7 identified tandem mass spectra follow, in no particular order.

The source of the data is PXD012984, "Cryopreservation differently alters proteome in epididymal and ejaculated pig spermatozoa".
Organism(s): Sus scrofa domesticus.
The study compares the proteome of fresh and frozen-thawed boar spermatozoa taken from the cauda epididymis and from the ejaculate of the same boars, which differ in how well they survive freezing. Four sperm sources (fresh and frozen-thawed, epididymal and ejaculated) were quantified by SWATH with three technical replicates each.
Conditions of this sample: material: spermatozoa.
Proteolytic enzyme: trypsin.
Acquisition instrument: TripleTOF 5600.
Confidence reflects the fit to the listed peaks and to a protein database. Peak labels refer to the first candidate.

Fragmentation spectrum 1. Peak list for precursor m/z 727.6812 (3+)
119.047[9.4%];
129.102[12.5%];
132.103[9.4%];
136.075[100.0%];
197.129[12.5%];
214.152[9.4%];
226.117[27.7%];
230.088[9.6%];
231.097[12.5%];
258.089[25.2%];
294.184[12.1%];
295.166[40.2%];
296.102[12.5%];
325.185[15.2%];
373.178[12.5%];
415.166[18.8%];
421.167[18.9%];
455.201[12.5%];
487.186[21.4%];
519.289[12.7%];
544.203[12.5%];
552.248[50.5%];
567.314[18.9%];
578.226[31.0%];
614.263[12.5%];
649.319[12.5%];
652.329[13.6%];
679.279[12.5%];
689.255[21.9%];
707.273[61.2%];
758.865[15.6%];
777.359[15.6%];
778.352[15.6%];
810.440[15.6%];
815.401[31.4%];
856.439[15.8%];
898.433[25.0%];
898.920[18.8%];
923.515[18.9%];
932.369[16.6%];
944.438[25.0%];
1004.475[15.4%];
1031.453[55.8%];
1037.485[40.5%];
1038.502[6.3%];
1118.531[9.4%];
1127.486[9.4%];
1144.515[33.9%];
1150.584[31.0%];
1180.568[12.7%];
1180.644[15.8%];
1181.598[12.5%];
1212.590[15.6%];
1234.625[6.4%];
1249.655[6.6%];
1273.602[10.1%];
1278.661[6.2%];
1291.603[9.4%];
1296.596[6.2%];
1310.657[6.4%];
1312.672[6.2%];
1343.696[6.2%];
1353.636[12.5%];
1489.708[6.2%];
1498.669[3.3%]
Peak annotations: y1 (132.103); Y immonium (136.075); internal-PQ (226.117); y2 (295.166); internal-PQV (325.185); internal-GPME (415.166); y3 (455.201); internal-PMEE (487.186); y4 (552.248); internal-PQVIE (567.314); b5 (578.226); a6 (679.279); b6-H2O (689.255); b6 (707.273); b13²⁺ (758.865); b14²⁺ (815.401); b8 (932.369); b9 (1031.453); y8 (1037.485); b10-NH3 (1127.486); b10 (1144.515); y9 (1150.584); y10 (1249.655); b11 (1273.602); b13-H2O (1498.669)
Candidate peptides:
1) YGPMEEPQVIEKDLPC(+57.02)YL (confident)
Share of listed intensity explained: 57%; Bonds covered: 11 of 17; Stretches of unproven order: Y1-E5, P7-Q8, K12-D13

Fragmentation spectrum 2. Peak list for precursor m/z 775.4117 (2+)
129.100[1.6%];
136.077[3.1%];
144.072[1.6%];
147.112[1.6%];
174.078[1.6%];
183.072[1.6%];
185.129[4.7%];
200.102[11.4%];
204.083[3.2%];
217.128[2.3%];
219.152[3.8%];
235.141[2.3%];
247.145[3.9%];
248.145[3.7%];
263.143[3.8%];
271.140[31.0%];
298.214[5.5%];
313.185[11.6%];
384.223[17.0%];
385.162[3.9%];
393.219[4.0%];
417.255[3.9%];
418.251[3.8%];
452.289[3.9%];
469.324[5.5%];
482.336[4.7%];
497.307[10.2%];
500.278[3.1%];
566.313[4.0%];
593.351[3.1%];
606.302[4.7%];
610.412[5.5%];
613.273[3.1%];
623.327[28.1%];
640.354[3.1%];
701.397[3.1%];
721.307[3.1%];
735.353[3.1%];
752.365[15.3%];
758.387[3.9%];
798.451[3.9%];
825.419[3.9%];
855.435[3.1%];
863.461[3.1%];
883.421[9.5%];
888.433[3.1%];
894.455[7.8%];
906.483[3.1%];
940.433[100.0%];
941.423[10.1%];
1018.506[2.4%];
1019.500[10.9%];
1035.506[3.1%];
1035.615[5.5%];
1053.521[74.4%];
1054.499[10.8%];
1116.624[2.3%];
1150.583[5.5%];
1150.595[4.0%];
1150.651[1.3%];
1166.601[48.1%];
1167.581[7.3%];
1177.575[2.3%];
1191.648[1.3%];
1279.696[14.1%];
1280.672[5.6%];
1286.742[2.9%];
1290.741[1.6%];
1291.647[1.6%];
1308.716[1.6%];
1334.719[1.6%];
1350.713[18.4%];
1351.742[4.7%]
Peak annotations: internal-AL (185.129); b2 (200.102); b3 (271.140); internal-ALL (298.214); internal-QAL (313.185); b4 (384.223); b5 (497.307); y4 (566.313); y5-NH3 (606.302); y5 (623.327); y11²⁺ (640.354); y6-NH3 (735.353); y6 (752.365); b8 (798.451); y7 (883.421); y8 (940.433); y9-H2O (1035.506); y9 (1053.521); y10 (1166.601); y11 (1279.696); y12 (1350.713)
Candidate peptides:
1) AQALLLGMEGPFFR (confident)
Share of listed intensity explained: 68%; Bonds covered: 9 of 13; Stretches of unproven order: A1-Q2, P11-R14

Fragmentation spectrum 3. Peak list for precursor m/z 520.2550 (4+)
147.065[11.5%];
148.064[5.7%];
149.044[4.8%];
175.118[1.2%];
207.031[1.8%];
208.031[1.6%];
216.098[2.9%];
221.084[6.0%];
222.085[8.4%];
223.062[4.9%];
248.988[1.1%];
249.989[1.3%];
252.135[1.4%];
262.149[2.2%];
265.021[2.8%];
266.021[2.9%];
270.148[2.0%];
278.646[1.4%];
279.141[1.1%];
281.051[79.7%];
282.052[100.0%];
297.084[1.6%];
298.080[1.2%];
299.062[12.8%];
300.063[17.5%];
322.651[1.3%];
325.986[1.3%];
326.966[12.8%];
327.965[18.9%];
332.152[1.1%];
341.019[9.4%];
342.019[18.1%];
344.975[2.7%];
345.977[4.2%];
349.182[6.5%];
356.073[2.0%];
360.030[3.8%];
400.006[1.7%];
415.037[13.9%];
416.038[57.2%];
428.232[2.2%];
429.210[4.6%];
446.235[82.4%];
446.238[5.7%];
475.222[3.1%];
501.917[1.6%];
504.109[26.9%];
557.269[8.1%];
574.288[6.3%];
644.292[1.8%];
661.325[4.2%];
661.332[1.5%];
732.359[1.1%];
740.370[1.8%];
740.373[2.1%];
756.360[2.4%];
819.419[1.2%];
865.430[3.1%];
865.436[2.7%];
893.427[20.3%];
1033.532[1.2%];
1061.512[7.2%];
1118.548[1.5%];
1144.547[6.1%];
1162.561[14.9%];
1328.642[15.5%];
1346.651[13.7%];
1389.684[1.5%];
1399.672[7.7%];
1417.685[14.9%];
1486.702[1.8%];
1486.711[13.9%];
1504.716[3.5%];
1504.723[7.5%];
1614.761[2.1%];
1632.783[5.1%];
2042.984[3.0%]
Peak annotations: y1 (175.118); y2 (262.149); y5-H2O²⁺ (278.646); y5-NH3²⁺ (279.141); y6-NH3²⁺ (322.651); y3-NH3 (332.152); y3 (349.182); y4-H2O (428.232); y4-NH3 (429.210); y4 (446.235); b5 (475.222); y5-NH3 (557.269); y5 (574.288); y6-NH3 (644.292); y6 (661.325); y7 (732.359); b8 (756.360); b18²⁺ (865.430); b9 (893.427); b11 (1061.512); b12-H2O (1144.547); b12 (1162.561); b14-H2O (1328.642); b14 (1346.651); a15 (1389.684); b15-H2O (1399.672); b15 (1417.685); b16-H2O (1486.702); b16 (1504.716); b17-H2O (1614.761); b17 (1632.783)
Candidate peptides:
1) GSSSRPPSHPATPSASQPSSR (confident)
Share of listed intensity explained: 34%; Bonds covered: 12 of 20; Stretches of unproven order: G1-R5, P6-S8, P10-A11, P13-S14

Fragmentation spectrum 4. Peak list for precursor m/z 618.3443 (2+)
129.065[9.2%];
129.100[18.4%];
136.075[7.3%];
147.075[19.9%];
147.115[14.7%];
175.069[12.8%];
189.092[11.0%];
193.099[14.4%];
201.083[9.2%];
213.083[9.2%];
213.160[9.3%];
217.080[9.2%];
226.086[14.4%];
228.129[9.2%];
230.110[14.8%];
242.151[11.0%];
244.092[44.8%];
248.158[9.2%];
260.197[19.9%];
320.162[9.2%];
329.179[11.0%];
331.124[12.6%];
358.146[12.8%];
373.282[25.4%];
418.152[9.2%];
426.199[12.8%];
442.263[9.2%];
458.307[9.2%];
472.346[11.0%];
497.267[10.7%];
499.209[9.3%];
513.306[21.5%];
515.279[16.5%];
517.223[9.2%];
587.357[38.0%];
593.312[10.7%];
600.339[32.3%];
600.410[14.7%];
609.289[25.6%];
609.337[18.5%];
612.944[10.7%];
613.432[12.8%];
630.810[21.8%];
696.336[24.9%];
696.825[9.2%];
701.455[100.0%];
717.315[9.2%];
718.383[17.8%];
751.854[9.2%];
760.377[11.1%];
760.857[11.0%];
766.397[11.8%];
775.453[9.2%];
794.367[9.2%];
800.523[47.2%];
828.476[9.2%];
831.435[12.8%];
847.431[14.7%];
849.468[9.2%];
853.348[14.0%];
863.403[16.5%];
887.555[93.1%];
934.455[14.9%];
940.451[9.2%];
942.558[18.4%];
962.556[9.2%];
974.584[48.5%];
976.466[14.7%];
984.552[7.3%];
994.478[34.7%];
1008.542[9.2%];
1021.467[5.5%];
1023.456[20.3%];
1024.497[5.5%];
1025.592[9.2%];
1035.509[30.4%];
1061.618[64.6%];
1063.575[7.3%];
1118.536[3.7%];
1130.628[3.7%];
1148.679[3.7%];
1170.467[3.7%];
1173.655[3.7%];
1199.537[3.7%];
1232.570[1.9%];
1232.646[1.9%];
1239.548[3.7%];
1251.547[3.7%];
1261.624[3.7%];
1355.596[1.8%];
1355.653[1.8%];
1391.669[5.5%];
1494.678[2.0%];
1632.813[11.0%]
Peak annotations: a2 (147.075); y1 (147.115); b2 (175.069); internal-VI (213.160); b3-H2O (244.092); y2 (260.197); internal-VTQ (329.179); b4-H2O (331.124); y3 (373.282); b5-H2O (418.152); internal-TQVI (442.263); y4 (472.346); b6-H2O (517.223); y5 (600.410); prec-H2O²⁺ (609.337); y6 (701.455); y7 (800.523); b9 (863.403); y8 (887.555); y9 (974.584); y10 (1061.618); y11-H2O (1130.628)
Candidate peptides:
1) SSSSSVTQVIIK (confident)
Share of listed intensity explained: 42%; Bonds covered: 10 of 11; Stretches of unproven order: none

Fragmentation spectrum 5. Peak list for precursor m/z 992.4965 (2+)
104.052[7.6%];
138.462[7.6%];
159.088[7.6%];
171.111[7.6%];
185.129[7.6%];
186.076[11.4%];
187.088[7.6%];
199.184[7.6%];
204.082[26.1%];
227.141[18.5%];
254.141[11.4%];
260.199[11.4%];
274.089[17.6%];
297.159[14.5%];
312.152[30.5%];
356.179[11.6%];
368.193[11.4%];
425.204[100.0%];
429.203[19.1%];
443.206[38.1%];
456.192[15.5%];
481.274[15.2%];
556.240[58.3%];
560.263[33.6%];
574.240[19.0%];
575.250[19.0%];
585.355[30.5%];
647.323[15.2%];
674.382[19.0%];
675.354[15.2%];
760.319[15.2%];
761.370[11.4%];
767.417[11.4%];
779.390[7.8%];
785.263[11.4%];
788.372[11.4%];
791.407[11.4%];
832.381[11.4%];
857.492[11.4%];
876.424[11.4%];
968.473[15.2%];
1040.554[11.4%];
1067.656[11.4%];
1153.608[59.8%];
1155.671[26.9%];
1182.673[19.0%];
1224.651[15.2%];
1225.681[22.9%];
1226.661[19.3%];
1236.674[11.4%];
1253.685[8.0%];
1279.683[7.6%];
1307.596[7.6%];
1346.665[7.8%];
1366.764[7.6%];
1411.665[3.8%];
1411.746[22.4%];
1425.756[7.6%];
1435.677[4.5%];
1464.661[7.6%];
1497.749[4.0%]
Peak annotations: M immonium (104.052); W immonium (159.088); b2 (227.141); b3 (356.179); internal-APQA (368.193); b4-H2O (425.204); b4 (443.206); internal-PQAAI (481.274); b5-H2O (556.240); y6 (560.263); b5 (574.240); b6 (760.319); y12 (1153.608); y13 (1224.651)
Candidate peptides:
1) (+42.01)-ALESMWAPQAAIIGDGPSK (fairly confident)
Share of listed intensity explained: 40%; Bonds covered: 7 of 18; Stretches of unproven order: A1-L2, P8-I13, G14-K19

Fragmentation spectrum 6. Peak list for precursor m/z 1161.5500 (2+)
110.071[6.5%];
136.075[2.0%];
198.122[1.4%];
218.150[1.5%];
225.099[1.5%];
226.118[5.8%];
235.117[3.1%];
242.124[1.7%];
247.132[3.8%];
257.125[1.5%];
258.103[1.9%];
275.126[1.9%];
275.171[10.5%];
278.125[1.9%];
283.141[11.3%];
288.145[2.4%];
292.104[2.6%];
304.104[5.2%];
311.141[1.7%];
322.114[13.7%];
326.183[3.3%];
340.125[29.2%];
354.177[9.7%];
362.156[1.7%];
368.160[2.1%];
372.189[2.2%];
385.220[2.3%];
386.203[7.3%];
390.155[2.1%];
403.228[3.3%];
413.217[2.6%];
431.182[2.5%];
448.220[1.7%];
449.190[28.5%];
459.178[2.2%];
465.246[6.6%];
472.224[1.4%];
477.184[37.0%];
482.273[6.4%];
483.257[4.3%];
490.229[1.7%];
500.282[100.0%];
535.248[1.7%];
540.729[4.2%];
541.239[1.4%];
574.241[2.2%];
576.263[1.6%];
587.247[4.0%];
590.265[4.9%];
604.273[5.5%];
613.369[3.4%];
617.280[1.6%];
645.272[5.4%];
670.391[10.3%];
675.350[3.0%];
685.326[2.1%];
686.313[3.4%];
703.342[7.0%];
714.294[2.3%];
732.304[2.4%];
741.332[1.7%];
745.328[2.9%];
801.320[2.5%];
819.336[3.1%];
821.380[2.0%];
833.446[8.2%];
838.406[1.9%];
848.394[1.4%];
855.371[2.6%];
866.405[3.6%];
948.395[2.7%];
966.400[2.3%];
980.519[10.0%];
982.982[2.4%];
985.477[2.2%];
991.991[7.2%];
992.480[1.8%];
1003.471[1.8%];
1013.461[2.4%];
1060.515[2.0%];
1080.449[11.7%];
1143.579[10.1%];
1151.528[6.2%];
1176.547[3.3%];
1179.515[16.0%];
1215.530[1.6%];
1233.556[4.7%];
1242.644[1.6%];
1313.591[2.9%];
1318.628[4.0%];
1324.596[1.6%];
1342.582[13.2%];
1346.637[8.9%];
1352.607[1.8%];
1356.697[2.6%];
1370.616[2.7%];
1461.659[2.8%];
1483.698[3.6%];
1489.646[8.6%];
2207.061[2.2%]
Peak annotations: H immonium (110.071); Y immonium (136.075); internal-PQ-CO (198.122); y2 (218.150); internal-SH (225.099); internal-PQ (226.118); internal-HP (235.117); internal-QGA (257.125); internal-HH (275.126); y3 (275.171); internal-PQG (283.141); internal-YF (311.141); b3-H2O (322.114); b3 (340.125); internal-PQGA (354.177); internal-SHH (362.156); internal-FYG (368.160); y4-H2O (385.220); y4-NH3 (386.203); y4 (403.228); internal-SFNV (448.220); a4 (449.190); b4-H2O (459.178); b4 (477.184); y5-NH3 (483.257); internal-PASSF (490.229); y5 (500.282); b10²⁺ (540.729); b5 (574.241); b11²⁺ (590.265); internal-PASSFN (604.273); y6 (613.369); a6 (617.280); b6 (645.272); y7 (670.391); b7-H2O (714.294); b7 (732.304); b13²⁺ (745.328); b8-H2O (801.320); b8 (819.336); y8 (833.446); b15²⁺ (855.371); b9-H2O (948.395); b9 (966.400); y9 (980.519); y18-H2O²⁺ (982.982); y18²⁺ (991.991); y19²⁺ (1060.515); b10 (1080.449); y10 (1143.579); a11 (1151.528); b11 (1179.515); y11 (1242.644); b12 (1342.582); y12 (1356.697); a13 (1461.659); b13 (1489.646); y20 (2207.061)
Candidate peptides:
1) DSHHPASSFNVYFYGIPQGAK (confident)
Share of listed intensity explained: 79%; Bonds covered: 19 of 20; Stretches of unproven order: A20-K21

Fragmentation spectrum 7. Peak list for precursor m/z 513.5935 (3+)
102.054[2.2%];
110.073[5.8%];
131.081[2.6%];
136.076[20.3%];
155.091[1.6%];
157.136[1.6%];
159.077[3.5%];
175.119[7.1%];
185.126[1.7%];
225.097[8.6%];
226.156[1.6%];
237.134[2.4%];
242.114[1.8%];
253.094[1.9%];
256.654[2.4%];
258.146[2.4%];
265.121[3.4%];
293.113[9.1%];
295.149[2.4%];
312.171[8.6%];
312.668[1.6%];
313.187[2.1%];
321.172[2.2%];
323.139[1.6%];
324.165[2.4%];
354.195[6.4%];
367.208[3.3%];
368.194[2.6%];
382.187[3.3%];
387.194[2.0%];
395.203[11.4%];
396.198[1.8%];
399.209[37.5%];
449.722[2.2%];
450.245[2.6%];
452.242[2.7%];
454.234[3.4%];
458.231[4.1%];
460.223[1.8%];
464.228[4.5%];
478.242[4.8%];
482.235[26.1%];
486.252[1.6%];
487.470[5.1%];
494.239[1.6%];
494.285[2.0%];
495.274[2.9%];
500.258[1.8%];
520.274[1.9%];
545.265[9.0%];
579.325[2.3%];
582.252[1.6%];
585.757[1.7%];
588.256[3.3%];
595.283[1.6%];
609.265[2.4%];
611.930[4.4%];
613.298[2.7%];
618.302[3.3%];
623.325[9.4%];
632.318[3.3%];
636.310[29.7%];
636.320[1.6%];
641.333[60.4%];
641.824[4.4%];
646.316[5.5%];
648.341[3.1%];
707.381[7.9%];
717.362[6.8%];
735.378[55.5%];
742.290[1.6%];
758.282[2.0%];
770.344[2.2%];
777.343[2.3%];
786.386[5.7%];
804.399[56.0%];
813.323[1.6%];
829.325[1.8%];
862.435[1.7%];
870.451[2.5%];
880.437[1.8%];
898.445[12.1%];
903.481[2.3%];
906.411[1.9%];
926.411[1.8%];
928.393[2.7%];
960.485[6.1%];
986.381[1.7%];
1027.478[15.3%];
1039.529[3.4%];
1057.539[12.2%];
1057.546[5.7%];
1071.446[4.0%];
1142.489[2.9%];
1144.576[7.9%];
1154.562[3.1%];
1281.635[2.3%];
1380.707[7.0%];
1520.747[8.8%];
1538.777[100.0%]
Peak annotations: E immonium (102.054); H immonium (110.073); a2 (131.081); Y immonium (136.076); b2 (159.077); y1 (175.119); internal-HS (225.097); internal-VH (237.134); internal-SPG (242.114); y4²⁺ (256.654); b3 (258.146); internal-YE-CO (265.121); internal-YE (293.113); y2-NH3 (295.149); y5-H2O²⁺ (312.171); y5²⁺ (321.172); internal-VHS (324.165); a4 (367.208); b8²⁺ (368.194); y3-NH3 (382.187); b4 (395.203); y3 (399.209); b9²⁺ (449.722); y7²⁺ (452.242); b5-H2O (464.228); b5 (482.235); y4-H2O (494.285); y4-NH3 (495.274); y9-H2O²⁺ (520.274); b7-H2O (618.302); y5-H2O (623.325); y11-H2O²⁺ (632.318); b7 (636.310); y5 (641.333); a8 (707.381); b8-H2O (717.362); b8 (735.378); y6-H2O (786.386); y6 (804.399); a9 (870.451); b9-H2O (880.437); b9 (898.445); y7 (903.481); y8 (960.485); b10 (1027.478); y9-H2O (1039.529); y9 (1057.546); y10 (1144.576); y11 (1281.635); y12 (1380.707); prec (1538.777)
Candidate peptides:
1) SAVHSPGVYELSHR (confident)
Share of listed intensity explained: 80%; Bonds covered: 11 of 13; Stretches of unproven order: S1-A2, S12-H13